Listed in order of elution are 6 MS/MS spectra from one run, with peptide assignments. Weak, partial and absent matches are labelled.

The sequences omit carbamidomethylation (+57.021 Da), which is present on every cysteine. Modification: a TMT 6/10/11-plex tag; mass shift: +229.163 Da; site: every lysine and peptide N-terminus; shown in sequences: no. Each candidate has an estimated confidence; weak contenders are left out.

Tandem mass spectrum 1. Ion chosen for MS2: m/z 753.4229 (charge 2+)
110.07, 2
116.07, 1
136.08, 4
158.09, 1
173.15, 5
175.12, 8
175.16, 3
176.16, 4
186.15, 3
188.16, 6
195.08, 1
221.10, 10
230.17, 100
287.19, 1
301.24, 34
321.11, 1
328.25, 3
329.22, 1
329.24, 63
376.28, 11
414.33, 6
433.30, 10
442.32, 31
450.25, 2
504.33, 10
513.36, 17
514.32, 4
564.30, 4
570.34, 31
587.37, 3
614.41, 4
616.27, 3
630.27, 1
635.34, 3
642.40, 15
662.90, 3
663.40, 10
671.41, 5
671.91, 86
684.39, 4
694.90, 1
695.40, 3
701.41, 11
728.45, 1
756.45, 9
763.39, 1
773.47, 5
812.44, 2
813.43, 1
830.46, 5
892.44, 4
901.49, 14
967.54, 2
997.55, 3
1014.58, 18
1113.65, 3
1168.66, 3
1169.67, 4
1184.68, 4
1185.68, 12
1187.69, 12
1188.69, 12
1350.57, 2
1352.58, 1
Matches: not identified

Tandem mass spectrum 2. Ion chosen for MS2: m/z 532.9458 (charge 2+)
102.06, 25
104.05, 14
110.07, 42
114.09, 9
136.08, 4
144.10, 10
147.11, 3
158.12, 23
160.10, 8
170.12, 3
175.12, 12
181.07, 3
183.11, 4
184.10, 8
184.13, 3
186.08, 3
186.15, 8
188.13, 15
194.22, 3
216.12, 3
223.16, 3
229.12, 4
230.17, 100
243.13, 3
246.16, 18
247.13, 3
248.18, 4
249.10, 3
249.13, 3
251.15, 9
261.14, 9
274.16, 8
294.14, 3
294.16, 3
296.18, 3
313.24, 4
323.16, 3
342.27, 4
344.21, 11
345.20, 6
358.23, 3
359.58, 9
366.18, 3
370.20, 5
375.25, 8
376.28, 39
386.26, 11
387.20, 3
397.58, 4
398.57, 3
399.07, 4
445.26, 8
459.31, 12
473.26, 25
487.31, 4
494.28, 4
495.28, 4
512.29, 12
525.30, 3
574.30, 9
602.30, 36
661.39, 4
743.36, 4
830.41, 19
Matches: not identified

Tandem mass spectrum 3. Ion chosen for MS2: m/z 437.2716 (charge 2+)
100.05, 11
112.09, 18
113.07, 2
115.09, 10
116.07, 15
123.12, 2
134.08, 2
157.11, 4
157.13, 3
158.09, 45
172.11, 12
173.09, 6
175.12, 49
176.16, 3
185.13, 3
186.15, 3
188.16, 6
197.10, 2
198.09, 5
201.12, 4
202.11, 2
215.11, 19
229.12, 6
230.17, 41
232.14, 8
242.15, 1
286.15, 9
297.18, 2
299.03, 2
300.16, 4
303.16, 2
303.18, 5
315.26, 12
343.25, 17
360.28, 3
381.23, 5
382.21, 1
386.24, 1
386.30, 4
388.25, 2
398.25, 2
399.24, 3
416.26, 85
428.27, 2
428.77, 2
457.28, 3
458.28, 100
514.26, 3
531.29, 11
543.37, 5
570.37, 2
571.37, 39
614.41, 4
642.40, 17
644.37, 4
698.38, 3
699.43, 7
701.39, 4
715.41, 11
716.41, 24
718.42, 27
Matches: no confident match

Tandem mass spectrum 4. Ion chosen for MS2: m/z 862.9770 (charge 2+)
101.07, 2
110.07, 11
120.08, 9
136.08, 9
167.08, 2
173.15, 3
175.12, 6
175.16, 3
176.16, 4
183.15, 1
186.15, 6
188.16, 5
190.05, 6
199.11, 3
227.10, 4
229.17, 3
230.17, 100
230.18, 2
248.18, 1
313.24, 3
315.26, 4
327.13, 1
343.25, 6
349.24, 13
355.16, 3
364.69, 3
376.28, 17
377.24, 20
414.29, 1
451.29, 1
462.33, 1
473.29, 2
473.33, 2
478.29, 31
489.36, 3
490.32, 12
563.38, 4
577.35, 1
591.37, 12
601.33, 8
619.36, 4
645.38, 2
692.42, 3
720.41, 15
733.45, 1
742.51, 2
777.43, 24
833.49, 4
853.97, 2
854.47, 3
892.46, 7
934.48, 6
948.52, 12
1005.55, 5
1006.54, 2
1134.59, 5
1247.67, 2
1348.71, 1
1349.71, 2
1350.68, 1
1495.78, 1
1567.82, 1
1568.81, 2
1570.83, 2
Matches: no confident match

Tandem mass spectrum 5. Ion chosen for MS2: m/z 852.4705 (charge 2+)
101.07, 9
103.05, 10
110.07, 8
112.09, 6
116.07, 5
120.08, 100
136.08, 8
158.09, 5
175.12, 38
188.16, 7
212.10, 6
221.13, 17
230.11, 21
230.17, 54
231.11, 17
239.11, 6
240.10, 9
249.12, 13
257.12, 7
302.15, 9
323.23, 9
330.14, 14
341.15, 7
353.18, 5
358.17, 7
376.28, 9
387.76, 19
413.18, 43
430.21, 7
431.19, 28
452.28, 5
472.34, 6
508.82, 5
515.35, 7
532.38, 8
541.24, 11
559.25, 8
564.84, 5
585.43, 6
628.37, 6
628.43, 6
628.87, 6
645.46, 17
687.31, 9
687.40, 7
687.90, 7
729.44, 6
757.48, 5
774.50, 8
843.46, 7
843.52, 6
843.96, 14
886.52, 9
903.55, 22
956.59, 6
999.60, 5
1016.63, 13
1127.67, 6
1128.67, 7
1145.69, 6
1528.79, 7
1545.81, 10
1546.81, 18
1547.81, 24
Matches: unassigned

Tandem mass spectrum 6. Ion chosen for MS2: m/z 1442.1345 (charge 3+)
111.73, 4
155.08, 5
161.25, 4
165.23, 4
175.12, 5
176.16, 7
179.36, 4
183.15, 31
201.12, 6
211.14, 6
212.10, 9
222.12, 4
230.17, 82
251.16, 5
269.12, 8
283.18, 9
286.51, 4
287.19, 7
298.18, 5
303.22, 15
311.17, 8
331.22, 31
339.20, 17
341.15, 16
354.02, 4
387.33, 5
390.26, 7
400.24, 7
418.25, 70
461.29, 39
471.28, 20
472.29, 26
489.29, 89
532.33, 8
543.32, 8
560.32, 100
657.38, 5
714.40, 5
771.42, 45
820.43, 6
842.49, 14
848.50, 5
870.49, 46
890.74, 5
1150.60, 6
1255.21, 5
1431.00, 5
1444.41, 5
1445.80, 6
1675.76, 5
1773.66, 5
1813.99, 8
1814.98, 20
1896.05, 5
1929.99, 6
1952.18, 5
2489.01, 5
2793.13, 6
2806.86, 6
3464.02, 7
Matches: unassigned

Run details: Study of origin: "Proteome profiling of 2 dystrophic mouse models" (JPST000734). The analysed material came from Mus musculus. Conditions of this sample: strain: C57BL/6 background; material: tibialis anterior muscle; health: mixed: healthy and Duchenne muscular dystrophy models; multiplexed genotypes: wild type, mdx, mdx52 (3 mice each); fraction: IEF fraction 63. The proteins underwent trypsin digestion. Acquisition details: instrument Q Exactive, fragmentation HCD.